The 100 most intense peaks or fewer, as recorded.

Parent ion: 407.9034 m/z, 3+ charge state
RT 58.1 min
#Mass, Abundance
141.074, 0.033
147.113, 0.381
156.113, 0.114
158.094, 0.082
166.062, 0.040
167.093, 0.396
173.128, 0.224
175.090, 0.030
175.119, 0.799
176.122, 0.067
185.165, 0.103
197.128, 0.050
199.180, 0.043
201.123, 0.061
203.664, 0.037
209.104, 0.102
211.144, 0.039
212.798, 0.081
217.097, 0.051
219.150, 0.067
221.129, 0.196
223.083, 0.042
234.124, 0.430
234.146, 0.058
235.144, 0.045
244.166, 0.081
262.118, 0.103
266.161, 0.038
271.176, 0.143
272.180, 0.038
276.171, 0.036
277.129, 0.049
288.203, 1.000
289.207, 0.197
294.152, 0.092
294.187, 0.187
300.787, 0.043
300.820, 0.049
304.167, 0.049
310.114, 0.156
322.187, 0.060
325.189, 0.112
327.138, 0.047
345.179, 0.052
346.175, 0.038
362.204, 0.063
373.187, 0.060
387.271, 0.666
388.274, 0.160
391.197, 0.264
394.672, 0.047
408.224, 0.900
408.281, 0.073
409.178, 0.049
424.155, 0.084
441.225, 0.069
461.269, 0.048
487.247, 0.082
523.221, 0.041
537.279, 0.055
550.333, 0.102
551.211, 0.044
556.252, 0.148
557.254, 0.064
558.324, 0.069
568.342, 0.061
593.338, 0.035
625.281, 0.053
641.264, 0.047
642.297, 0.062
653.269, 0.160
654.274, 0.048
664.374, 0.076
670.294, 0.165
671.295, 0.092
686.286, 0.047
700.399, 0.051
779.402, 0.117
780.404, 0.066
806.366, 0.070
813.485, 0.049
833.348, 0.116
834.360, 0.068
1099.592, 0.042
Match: SLAHLAAPVQSK
Estimated confidence: 0.90
Molecular formula: C54H92N16O16; Calculated mass: 1220.6877 Da; Matched intensity: 12%; Backbone bonds with an ion: 9 of 11; Species: Rattus norvegicus; Precursor neutral mass: 1220.688 Da; Stretches of unproven order: S1-L2, A3-H4
Ions assigned:
147.113: y(1)+ +K
234.146: y(2)+ +S
362.204: y(3)+ +Q
461.269: y(4)+ +V
558.324: y(5)+ +P
700.399: y(7)+ +AA
813.485: y(8)+ +L
201.123: b(2)+ +SL
593.338: b(6)+
664.374: b(7)+ +A
345.179: y(3)-NH3+
173.128: a(2)+
244.166: a(3)+

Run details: The sample was taken from Rattus norvegicus. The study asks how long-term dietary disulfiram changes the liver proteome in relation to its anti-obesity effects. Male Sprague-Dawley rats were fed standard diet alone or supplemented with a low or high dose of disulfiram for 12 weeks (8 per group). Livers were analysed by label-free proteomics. Sample conditions: strain: Sprague-Dawley; material: liver; treatment: disulfiram; dose: 100 mg/kg body weight; medium: standard diet; time: 12 weeks. Digestion was done with trypsin. MS instrument: Q Exactive | fragmentation: HCD.